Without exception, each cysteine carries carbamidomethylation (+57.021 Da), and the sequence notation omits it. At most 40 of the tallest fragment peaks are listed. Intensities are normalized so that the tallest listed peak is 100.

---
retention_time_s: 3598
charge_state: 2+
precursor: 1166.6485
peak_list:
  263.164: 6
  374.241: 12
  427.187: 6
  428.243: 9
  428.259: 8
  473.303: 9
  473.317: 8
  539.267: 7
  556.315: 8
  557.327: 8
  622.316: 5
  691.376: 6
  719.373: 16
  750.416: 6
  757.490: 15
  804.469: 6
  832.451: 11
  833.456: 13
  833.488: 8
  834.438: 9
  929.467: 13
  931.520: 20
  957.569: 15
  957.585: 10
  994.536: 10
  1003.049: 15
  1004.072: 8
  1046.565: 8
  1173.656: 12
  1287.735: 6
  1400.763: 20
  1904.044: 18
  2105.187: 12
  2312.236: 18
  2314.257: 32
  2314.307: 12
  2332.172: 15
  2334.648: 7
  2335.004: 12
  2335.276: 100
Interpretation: NLVTGAYLVNITDEAGKVVLNK as its M+1 isotope (90%)
Molecular formula: C104H175N27O33 | Bond coverage: 11 of 21 | From protein: T9SS C-terminal target domain-containing protein (D1632_00030, A0A3M7LGI3) | Taxon: Chryseobacterium nematophagum
Marked peaks:
m/z 374.241: y3
m/z 428.243: b4
m/z 473.303: y4
m/z 556.315: b6
m/z 691.376: a7
m/z 719.373: b7
m/z 750.416: y14^2
m/z 757.490: y7
m/z 832.451: b8
m/z 833.456: b8 M+1
m/z 931.520: b9
m/z 957.569: y9
m/z 994.536: y19-17^2
m/z 1003.049: y19^2
m/z 1173.656: y11
m/z 1400.763: y13
m/z 1904.044: y18

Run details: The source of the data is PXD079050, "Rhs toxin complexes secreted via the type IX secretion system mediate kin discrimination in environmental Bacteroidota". The origin of the sample is Chryseobacterium nematophagum. Experimental condition: material: culture supernatant (secreted proteins); genotype: wild type; time: overnight culture; extract: TCA precipitation. The proteins underwent trypsin digestion. Data acquired on timsTOF HT.